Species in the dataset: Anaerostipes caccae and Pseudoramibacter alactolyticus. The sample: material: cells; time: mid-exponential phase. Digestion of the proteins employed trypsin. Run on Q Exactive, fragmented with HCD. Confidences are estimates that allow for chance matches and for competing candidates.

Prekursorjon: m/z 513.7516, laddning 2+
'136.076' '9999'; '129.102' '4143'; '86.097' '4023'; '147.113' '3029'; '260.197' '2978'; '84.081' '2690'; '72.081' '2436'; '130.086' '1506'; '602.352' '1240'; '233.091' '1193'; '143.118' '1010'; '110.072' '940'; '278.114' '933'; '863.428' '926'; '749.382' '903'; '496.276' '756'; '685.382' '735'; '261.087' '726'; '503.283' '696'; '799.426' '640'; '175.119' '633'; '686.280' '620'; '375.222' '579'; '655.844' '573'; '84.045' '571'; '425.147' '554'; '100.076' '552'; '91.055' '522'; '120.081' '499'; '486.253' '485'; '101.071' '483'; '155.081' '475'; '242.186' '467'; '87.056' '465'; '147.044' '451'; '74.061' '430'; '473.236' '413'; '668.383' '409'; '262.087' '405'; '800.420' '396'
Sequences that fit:
  YNM[+15.9949]VQDLK: 99%
Precursor mass error: +3.4 ppm | Bond coverage: 7 of 7 | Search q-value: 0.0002 | Protein: Pyruvate:ferredoxin oxidoreductase (nifJ, B0MBA7) | Measured neutral mass: 1025.489 Da | Order not fixed by the main ion series: none
Identified fragments: 136.076: immonium Y | 129.102: y1-H2O | 86.097: immonium L/I | 147.113: y1 | 260.197: y2 | 84.081: immonium K-NH3 | 72.081: immonium V | 130.086: y1-NH3 | 602.352: y5 | 278.114: b2 | 863.428: y7 | 749.382: y6 | 261.087: b2-NH3 | 503.283: y4 | 799.426: y7-CH4SO | 375.222: y3 | 84.045: immonium Q-NH3 | 425.147: b3 | 486.253: y4-NH3 | 101.071: immonium Q | 242.186: y2-H2O | 87.056: immonium N | 262.087: int(NM[+15.9949])